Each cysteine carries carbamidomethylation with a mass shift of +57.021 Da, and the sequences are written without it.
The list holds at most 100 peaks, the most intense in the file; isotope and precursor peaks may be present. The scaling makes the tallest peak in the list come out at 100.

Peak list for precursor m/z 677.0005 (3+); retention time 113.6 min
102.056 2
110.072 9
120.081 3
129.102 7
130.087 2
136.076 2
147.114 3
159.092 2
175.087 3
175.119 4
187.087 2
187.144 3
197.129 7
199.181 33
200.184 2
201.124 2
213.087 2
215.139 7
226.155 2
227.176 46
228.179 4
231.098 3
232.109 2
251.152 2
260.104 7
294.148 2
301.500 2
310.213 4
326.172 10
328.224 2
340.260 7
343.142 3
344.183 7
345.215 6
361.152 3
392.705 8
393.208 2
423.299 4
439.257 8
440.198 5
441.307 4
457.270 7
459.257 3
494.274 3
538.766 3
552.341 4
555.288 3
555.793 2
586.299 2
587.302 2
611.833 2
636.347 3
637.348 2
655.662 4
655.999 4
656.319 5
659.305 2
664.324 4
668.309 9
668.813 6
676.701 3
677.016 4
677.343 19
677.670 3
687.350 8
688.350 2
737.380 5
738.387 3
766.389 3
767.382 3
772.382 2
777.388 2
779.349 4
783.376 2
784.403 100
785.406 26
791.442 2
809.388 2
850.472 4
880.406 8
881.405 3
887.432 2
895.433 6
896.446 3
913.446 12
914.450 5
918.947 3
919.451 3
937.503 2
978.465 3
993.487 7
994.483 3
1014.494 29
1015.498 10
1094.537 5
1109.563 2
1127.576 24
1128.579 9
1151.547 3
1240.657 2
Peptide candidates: {"KPGEPIDLHM[Oxidation]VEIMEM[Oxidation]K": 0.80, "KPGEPIDLHM[Oxidation]VEIM[Oxidation]EMK": 0.10, "something unlisted": 0.10}
Matched peaks, assuming the first: 147.114 y(1)+; 294.148 y(2)+; 895.433 y(7)+; 809.388 y(13)++; 226.155 b(2)+; 737.380 b(7)+; 850.472 b(8)+; 494.274 b(9)++; 129.102 y(1)-H2O+; 130.087 y(1)-NH3+; 978.465 y(8)-CH4SO+; 777.388 y(13)-CH4SO++; 655.662 precursor-CH4SO+++; 102.056 E immonium; 110.072 H immonium; 655.999 precursor-CH4SO+++ M+1; 738.387 b(7)+ M+1

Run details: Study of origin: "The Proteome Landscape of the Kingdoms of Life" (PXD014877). Proteins were cut into peptides with trypsin. Spectra were acquired by HCD fragmentation; the instrument was Q Exactive.